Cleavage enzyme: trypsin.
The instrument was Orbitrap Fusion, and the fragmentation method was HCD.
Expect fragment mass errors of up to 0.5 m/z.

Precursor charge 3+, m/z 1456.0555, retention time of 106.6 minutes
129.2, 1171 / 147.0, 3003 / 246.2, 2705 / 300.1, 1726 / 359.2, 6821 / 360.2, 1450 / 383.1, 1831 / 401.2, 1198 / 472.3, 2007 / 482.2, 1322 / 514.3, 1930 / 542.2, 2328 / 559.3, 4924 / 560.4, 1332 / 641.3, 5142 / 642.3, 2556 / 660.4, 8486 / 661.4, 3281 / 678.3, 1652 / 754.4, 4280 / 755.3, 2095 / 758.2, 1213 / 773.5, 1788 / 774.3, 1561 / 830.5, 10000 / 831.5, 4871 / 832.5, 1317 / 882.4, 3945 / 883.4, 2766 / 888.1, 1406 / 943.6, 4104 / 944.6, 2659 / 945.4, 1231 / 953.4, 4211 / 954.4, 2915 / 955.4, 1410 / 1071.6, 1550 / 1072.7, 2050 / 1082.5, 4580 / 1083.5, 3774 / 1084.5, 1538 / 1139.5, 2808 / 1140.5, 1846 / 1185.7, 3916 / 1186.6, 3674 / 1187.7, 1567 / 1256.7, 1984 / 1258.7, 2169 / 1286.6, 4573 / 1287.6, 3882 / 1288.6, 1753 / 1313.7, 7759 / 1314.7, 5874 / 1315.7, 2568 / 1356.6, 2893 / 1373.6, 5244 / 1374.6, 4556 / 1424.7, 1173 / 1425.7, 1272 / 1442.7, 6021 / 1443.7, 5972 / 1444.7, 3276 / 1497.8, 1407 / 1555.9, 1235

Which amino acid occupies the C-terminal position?
Lysine, K.

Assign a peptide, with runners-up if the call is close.
IYQHVLQAEGFSPSDTVFFDDNADNIEGANQLGITSILVK (confidence 99%)

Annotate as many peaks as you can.
147.0 [y1 +K], 246.2 [y2 +V], 359.2 [y3 +L], 472.3 [y4 +I], 559.3 [y5 +S], 660.4 [y6 +T], 773.5 [y7 +I], 830.5 [y8 +G], 943.6 [y9 +L], 1071.6 [y10 +Q], 1185.7 [y11 +N], 1256.7 [y12 +A], 1313.7 [y13 +G], 1442.7 [y14 +E], 1555.9 [y15 +I], 542.2 [b4], 641.3 [b5 +V], 754.4 [b6 +L], 882.4 [b7 +Q], 953.4 [b8 +A], 1082.5 [b9 +E], 1139.5 [b10 +G], 1286.6 [b11 +F], 1373.6 [b12 +S], 1424.7 [y14-H2O], 1425.7 [y14-NH3], 1356.6 [b12-NH3], 360.2 [y3 M+1], 560.4 [y5 M+1], 661.4 [y6 M+1], 755.3 [b6 M+1], 831.5 [y8 M+1], 883.4 [b7 M+1], 944.6 [y9 M+1], 954.4 [b8 M+1], 1083.5 [b9 M+1], 1140.5 [b10 M+1], 1186.6 [y11 M+1], 1287.6 [b11 M+1], 1314.7 [y13 M+1], 1374.6 [b12 M+1], 1443.7 [y14 M+1]

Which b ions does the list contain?
b4, b5, b6, b7, b8, b9, b10, b11 and b12.

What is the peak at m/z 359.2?
At m/z 359.2: y3, corresponding to the last 3 residues (LVK), charge 1+.

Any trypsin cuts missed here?
It has none.

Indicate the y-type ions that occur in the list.
y1, y2, y3, y4, y5, y6, y7, y8, y9, y10, y11, y12, y13, y14 and y15.